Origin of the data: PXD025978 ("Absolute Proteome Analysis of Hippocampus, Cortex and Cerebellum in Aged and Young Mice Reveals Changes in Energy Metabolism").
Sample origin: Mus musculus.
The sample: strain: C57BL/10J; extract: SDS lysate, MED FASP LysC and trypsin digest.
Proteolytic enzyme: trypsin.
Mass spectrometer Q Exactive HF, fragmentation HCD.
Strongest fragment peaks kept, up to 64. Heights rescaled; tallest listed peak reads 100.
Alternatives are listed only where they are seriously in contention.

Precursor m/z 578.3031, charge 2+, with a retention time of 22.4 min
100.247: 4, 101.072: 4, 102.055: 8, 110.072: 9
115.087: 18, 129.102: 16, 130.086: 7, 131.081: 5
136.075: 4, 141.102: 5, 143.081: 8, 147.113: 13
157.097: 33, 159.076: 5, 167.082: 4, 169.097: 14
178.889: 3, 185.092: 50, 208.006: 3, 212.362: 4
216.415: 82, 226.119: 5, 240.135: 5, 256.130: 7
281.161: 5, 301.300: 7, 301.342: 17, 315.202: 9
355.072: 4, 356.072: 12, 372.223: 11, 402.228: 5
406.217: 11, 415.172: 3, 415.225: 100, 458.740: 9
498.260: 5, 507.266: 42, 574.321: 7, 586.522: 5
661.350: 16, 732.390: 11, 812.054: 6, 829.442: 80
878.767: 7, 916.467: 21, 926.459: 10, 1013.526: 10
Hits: {"AAPSPASTASPAK": "confident, 99%"}
PTMs: none; Chemical formula: C49H82N14O18; Monoisotopic mass: 1154.5932 Da; Share of listed intensity explained: 70%; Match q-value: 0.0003; Observed mass: 1154.592 Da; Specificity: one end was not made by the enzyme; Order taken from the database: T8-S10, P11-A12
Ion assignments: 115.087 (a2+), 129.102 (y1-H2O+), 130.086 (y1-NH3+), 131.081 (int. AS-CO), 141.102 (int. AP-CO), 143.081 (b2+), 147.113 (y1+), 157.097 (int. PS-CO), 159.076 (int. AS), 167.082 (int. PS-H2O), 169.097 (int. AP), 185.092 (int. PS), 240.135 (b3+), 256.130 (int. APS), 315.202 (y3+), 406.217 (y9-H2O++), 415.225 (y9++), 458.740 (y10++), 498.260 (y11-H2O++), 507.266 (y11++), 574.321 (y6+), 661.350 (y7+), 732.390 (y8+), 829.442 (y9+), 916.467 (y10+), 1013.526 (y11+)